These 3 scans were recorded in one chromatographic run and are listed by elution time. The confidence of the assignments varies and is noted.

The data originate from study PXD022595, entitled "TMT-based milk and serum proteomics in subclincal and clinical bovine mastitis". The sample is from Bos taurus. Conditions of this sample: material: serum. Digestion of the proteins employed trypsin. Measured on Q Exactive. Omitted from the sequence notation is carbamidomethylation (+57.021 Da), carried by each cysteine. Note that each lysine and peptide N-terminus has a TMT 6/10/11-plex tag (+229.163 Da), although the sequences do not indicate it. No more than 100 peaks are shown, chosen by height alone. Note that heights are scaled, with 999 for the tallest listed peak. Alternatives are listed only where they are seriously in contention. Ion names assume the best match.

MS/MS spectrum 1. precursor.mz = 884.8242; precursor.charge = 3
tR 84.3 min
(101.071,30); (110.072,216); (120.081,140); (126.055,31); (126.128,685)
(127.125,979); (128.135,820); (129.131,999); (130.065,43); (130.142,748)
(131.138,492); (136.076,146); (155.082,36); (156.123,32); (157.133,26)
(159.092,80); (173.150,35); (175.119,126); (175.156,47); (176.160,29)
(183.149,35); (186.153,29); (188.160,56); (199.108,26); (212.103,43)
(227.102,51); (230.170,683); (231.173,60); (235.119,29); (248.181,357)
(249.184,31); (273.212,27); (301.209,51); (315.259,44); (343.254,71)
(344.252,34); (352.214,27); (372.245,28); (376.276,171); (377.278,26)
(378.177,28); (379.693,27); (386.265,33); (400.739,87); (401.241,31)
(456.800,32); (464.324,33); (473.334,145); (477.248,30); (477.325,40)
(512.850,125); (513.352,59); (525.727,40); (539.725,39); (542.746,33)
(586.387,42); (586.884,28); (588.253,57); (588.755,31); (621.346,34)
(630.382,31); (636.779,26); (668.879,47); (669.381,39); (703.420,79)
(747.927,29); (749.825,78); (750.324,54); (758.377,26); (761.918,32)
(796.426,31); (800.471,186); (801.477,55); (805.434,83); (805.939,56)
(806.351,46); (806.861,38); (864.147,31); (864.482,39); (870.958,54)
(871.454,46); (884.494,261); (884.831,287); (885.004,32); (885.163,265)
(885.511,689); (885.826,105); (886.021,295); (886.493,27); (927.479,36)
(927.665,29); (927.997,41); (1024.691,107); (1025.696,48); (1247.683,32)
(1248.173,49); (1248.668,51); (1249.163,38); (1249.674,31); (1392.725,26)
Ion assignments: {"101.07": "imm. Q", "110.07": "imm. H", "126.13": "reporter ion", "127.13": "reporter ion", "128.14": "reporter ion", "129.13": "reporter ion", "130.14": "reporter ion", "131.14": "reporter ion", "159.09": "imm. W", "175.12": "y1", "230.17": "cleaved tag", "231.17": "cleaved tag M+1", "315.26": "a1", "343.25": "b1", "630.38": "b8++", "884.49": "precursor+++", "884.83": "precursor+++ M+1", "885.16": "precursor+++ M+2", "1392.73": "y11"}
ID: IVGGCVSKPHSWPWQVSLR via the M+1 peak [tentative]

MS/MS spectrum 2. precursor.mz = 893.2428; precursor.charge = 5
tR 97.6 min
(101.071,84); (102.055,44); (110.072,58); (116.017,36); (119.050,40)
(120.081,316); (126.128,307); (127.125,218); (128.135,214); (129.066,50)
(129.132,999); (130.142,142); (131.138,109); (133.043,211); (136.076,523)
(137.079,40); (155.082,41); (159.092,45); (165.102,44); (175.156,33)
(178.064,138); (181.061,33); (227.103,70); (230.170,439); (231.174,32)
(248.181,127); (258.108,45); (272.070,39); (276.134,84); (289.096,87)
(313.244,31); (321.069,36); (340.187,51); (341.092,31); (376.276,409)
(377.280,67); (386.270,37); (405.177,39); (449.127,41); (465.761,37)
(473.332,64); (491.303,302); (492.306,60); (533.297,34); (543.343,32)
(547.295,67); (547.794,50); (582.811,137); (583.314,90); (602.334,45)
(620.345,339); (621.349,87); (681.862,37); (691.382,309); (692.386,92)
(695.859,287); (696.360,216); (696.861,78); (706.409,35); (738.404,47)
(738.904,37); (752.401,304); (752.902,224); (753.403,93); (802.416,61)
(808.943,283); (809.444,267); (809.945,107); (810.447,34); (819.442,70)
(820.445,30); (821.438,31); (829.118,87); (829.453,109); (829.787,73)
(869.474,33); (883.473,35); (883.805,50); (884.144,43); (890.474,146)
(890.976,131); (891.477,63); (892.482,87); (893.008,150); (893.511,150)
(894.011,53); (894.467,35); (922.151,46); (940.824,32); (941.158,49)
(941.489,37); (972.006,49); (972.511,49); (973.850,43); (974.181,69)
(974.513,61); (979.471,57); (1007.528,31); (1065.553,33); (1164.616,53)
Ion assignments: {"101.07": "imm. Q", "102.06": "imm. E", "110.07": "imm. H", "120.08": "imm. F", "126.13": "reporter ion", "127.13": "reporter ion", "128.14": "reporter ion", "129.13": "reporter ion", "130.14": "reporter ion", "131.14": "reporter ion", "133.04": "imm. C(cam)", "136.08": "imm. Y", "137.08": "imm. Y M+1", "227.10": "internal PE", "230.17": "cleaved tag", "231.17": "cleaved tag M+1", "258.11": "internal QE", "276.13": "internal FQ", "289.10": "internal CQ", "321.07": "internal CC", "340.19": "internal PEL", "376.28": "y1", "377.28": "y1 M+1", "386.27": "b1", "405.18": "internal FQE", "449.13": "internal CCQ", "465.76": "b5++", "491.30": "y2", "492.31": "y2 M+1", "543.34": "internal ANK", "547.30": "b6++", "547.79": "b6++ M+1", "582.81": "b7++", "583.31": "b7++ M+1", "602.33": "y3-H2O", "620.35": "y3", "621.35": "y3 M+1", "691.38": "y4", "692.39": "y4 M+1", "695.86": "b9++", "696.36": "b9++ M+1", "696.86": "b9++ M+2", "706.41": "internal YANK", "752.40": "b10++", "752.90": "b10++ M+1", "753.40": "b10++ M+2", "802.42": "y5-NH3", "808.94": "b11++", "809.44": "b11++ M+1", "809.95": "b11++ M+2", "810.45": "b11++ M+3", "819.44": "y5", "820.45": "y5 M+1", "829.12": "b16+++", "829.45": "b16+++ M+1", "829.79": "b16+++ M+2", "883.47": "b17+++", "883.81": "b17+++ M+1", "884.14": "b17+++ M+2", "890.47": "b12++", "890.98": "b12++ M+1", "891.48": "b12++ M+2", "940.82": "b19+++", "941.16": "b19+++ M+1", "941.49": "b19+++ M+2", "972.01": "b13++", "972.51": "b13++ M+1", "973.85": "b20+++", "974.18": "b20+++ M+1", "974.51": "b20+++ M+2", "979.47": "y6", "1007.53": "b14++", "1065.55": "b22+++", "1164.62": "b7"}
ID: RHPYFYAPELLYYANKYN[Deamidated]GVFQECCQAEDK [tentative]; alternatively RHPYFYAPELLYYAN[Deamidated]KYNGVFQECCQAEDK [speculative]
Positional isomers that this scan does not fully resolve.

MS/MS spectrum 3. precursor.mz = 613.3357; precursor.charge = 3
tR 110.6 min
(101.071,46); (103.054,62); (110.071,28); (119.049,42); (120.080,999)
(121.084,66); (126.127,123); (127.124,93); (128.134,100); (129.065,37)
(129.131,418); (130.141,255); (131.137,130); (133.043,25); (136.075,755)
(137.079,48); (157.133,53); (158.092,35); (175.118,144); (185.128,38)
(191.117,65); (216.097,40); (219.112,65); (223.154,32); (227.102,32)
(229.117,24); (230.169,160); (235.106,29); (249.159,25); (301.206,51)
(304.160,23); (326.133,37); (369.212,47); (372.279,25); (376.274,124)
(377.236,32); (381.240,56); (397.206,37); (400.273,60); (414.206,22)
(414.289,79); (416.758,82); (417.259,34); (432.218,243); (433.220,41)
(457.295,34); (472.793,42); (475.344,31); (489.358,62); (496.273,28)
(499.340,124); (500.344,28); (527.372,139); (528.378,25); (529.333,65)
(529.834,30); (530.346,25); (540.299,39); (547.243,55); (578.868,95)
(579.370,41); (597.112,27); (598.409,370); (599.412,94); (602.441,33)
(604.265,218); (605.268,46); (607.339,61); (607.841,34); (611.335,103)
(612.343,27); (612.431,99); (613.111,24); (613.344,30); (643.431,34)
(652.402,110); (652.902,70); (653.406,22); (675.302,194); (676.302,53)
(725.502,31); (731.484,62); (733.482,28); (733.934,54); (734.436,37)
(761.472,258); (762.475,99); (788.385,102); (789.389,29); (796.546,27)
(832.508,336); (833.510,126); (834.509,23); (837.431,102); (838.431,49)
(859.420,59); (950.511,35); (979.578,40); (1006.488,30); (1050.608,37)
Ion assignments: {"101.07": "imm. Q", "120.08": "imm. F", "121.08": "imm. F M+1", "126.13": "reporter ion", "127.12": "reporter ion", "128.13": "reporter ion", "129.07": "internal AG", "129.13": "reporter ion", "130.14": "reporter ion", "131.14": "reporter ion", "136.08": "imm. Y", "137.08": "imm. Y M+1", "157.13": "internal LA-CO", "158.09": "y1-NH3", "175.12": "y1", "185.13": "internal LA", "191.12": "internal AF-CO", "219.11": "internal AF", "230.17": "cleaved tag", "235.11": "internal AY", "301.21": "b1", "304.16": "y2", "414.21": "y3-H2O", "414.29": "b2", "432.22": "y3", "433.22": "y3 M+1", "527.37": "b3", "528.38": "b3 M+1", "547.24": "y4", "598.41": "b4", "599.41": "b4 M+1", "604.27": "y5", "605.27": "y5 M+1", "675.30": "y6", "676.30": "y6 M+1", "733.48": "a5", "761.47": "b5", "762.48": "b5 M+1", "788.39": "y7", "789.39": "y7 M+1", "832.51": "b6", "833.51": "b6 M+1", "834.51": "b6 M+2", "859.42": "y8", "979.58": "b7", "1006.49": "y9", "1050.61": "b8"}
ID: ALLAYAFALAGN[Deamidated]QER [firm]
Mods: deamidation on N12; Formula: C81[13C]4H133N20[15N]O24; Mass error: -4.6 ppm